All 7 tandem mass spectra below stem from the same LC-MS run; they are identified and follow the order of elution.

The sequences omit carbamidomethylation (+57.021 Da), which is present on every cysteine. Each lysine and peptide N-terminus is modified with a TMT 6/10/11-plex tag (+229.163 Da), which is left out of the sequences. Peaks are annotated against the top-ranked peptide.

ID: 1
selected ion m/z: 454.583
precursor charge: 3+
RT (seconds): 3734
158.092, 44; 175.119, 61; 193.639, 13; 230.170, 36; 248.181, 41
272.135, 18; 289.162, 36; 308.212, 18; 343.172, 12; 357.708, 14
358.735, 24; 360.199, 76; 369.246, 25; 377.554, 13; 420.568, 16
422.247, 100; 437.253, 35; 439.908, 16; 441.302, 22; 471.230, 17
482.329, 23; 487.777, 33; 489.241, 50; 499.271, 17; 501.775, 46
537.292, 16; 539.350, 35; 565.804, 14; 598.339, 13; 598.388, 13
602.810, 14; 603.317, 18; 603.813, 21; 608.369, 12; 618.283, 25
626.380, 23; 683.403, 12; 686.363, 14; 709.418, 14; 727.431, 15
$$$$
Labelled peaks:
y1+: 175.119
y3+: 289.162
y4+: 360.199
y5+: 489.241
y6+: 618.283
b1++: 193.639
b6++: 437.253
b7++: 501.775
b8++: 537.292
b9++: 565.804
y1-NH3+: 158.092
y3-NH3+: 272.135
y4-NH3+: 343.172
y5-H2O+: 471.230
b2-NH3+: 482.329
b3-NH3+: 539.350
b4-NH3+: 626.380
b5-NH3+: 727.431
tag ion: 230.170
Potential peptides:
- RLGSTEEAGGR (99%)
Theoretical neutral mass: 1360.7262 Da
Matched intensity: 56%
Organism: Homo sapiens

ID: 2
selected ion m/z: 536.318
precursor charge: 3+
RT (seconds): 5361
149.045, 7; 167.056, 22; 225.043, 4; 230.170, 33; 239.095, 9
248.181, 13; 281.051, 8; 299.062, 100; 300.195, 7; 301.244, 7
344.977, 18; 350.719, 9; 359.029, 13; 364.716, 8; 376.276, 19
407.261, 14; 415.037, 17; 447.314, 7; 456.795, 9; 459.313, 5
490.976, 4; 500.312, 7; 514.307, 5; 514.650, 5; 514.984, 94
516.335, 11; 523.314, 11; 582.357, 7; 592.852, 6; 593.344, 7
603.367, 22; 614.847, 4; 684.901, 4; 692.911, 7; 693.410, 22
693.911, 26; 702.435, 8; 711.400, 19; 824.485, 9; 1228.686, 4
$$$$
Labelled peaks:
y1+: 376.276
y2+: 523.314
b3++: 300.195
b4++: 364.716
b7++: 514.307
y2-CH4SO+: 459.313
y3-CH4SO+: 516.335
y4-CH4SO+: 603.367
y5-CH4SO+: 702.435
b3-NH3+: 582.357
b4-NH3+: 711.400
b5-NH3+: 824.485
a1+: 301.244
precursor-CH4SO+++: 514.984
tag ion: 230.170
Potential peptides:
- VNREIVSGM[Oxidation]K (90%)
Theoretical neutral mass: 1605.9278 Da
Matched intensity: 43%
Organism: Homo sapiens

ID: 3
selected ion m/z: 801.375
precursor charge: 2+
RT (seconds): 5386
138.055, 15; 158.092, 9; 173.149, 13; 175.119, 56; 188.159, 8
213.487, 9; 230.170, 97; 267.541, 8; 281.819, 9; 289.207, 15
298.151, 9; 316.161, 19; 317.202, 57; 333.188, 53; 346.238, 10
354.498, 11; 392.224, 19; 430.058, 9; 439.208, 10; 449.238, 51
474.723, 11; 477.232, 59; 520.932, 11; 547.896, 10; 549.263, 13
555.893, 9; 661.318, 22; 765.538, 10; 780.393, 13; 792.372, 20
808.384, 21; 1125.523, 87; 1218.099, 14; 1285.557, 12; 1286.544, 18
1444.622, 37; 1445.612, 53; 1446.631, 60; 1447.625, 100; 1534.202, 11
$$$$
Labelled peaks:
y1+: 175.119
y3+: 333.188
y5+: 549.263
y11+: 1125.523
y12+: 1285.557
b1+: 317.202
b2+: 477.232
b4+: 661.318
b5+: 808.384
y1-NH3+: 158.092
y3-NH3+: 316.161
a1+: 289.207
a2+: 449.238
a5+: 780.393
precursor-H2O++: 792.372
tag ion: 230.170
Potential peptides:
- SCPSFSASSEGTR (95%)
Theoretical neutral mass: 1600.7354 Da
Matched intensity: 56%
Organism: Homo sapiens

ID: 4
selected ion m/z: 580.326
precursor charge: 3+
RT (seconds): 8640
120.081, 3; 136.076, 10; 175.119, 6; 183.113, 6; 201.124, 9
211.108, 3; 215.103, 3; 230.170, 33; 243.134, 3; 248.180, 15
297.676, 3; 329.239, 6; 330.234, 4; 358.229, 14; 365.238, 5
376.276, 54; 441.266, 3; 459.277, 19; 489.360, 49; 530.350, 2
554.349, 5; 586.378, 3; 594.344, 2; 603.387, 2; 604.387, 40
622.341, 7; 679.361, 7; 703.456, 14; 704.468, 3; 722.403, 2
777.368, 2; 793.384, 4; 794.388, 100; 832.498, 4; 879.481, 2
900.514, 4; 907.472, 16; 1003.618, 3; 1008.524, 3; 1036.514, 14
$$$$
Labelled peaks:
y1+: 376.276
y2+: 489.360
y3+: 604.387
y4+: 703.456
y5+: 832.498
b1+: 358.229
b2+: 459.277
b3+: 622.341
b4+: 679.361
b5+: 794.388
b6+: 907.472
b7+: 1036.514
y3-H2O+: 586.378
b2-H2O+: 441.266
b5-NH3+: 777.368
a1+: 330.234
a3+: 594.344
a6+: 879.481
a7+: 1008.524
internal-VD: 215.103
internal-IE: 243.134
immonium Y: 136.076
tag ion: 230.170
Potential peptides:
- QTYGDIEVDLK (99%)
Theoretical neutral mass: 1737.9555 Da
Matched intensity: 83%
Organism: Homo sapiens

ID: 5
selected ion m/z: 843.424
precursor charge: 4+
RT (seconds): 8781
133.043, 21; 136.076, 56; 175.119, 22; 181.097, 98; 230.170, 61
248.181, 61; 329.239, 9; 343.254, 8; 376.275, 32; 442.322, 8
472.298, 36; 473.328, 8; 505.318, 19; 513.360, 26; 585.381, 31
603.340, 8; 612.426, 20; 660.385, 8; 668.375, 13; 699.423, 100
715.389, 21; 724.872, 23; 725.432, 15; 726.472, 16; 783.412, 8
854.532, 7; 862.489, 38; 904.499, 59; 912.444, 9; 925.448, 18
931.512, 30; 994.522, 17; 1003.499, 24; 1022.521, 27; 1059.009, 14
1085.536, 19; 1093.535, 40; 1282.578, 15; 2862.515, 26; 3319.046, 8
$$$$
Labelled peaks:
y1+: 175.119
y9+: 904.499
y13++: 724.872
y17++: 925.448
y19++: 1003.499
b1+: 343.254
b2+: 472.298
b3+: 585.381
b4+: 699.423
b5+: 862.489
b6+: 1022.521
a6+: 994.522
immonium C(cam): 133.043
immonium Y: 136.076
tag ion: 230.170
Potential peptides:
- LELNYCVPM[Oxidation]GVQTGDRICDGVQFGAGIR (90%)
Theoretical neutral mass: 3369.6471 Da
Matched intensity: 50%
Organism: Homo sapiens

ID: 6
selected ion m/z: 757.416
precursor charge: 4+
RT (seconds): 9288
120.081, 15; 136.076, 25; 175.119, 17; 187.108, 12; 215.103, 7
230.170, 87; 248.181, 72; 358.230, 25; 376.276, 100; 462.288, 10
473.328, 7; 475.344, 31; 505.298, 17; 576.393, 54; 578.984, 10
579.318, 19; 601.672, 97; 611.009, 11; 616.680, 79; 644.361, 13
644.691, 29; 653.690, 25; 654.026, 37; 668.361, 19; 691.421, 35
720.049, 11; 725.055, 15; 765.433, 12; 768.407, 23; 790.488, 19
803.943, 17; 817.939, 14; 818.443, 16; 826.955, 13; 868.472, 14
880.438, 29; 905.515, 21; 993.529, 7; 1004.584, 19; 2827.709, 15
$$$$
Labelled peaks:
y1+: 376.276
y2+: 475.344
y3+: 576.393
y4+: 691.421
y5+: 790.488
y6+: 905.515
y7+: 1004.584
y13++: 818.443
b1+: 358.230
b2+: 505.298
b3+: 668.361
b5+: 880.438
b6+: 993.529
b11++: 768.407
b12++: 817.939
internal-SV: 187.108
internal-VD: 215.103
immonium F: 120.081
immonium Y: 136.076
tag ion: 230.170
Potential peptides:
- QFYPDLIREGSVM[Oxidation]LQVDVDTVK (90%)
Theoretical neutral mass: 3025.6200 Da
Matched intensity: 52%
Organism: Homo sapiens

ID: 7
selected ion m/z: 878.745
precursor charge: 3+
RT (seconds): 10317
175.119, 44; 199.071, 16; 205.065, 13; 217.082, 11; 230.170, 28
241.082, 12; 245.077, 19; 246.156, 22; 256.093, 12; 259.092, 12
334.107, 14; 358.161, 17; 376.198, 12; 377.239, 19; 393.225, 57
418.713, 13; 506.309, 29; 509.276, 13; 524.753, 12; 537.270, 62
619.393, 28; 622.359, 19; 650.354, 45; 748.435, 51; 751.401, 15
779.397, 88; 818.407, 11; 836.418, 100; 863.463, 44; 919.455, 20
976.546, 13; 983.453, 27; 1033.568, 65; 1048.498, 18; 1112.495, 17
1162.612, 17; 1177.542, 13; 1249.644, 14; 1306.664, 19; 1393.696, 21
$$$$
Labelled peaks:
y1+: 175.119
y2+: 246.156
y3+: 393.225
y4+: 506.309
y5+: 619.393
y6+: 748.435
y7+: 863.463
y8+: 976.546
y9+: 1033.568
y10+: 1162.612
y11+: 1249.644
y12+: 1306.664
y13+: 1393.696
b1+: 377.239
b2+: 537.270
b3+: 650.354
b4+: 779.397
b5+: 836.418
b6+: 983.453
b7+: 1112.495
y3-NH3+: 376.198
b5-H2O+: 818.407
b6-CH4SO+: 919.455
b7-CH4SO+: 1048.498
b8-CH4SO+: 1177.542
a2+: 509.276
a3+: 622.359
a4+: 751.401
internal-ES-H2O: 199.071
internal-GM[Oxidation]: 205.065
internal-ES: 217.082
internal-EE-H2O: 241.082
internal-DE: 245.077
internal-EE: 259.092
internal-EGM[Oxidation]: 334.107
internal-LDE: 358.161
tag ion: 230.170
Potential peptides:
- FCLEGM[Oxidation]EESGSEGLDELIFAR (99%)
Theoretical neutral mass: 2633.2192 Da
Matched intensity: 97%
Organism: Homo sapiens

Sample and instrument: Taxonomy: Homo sapiens. Sample details: material: lung tissue; clinical group: never-smoker lung adenocarcinoma without EGFR or ALK alteration; extract: tryptic peptides, high-pH reversed-phase fraction, global proteome; fraction: 3. Enzyme: trypsin. Note that the data were acquired on Q Exactive with HCD fragmentation.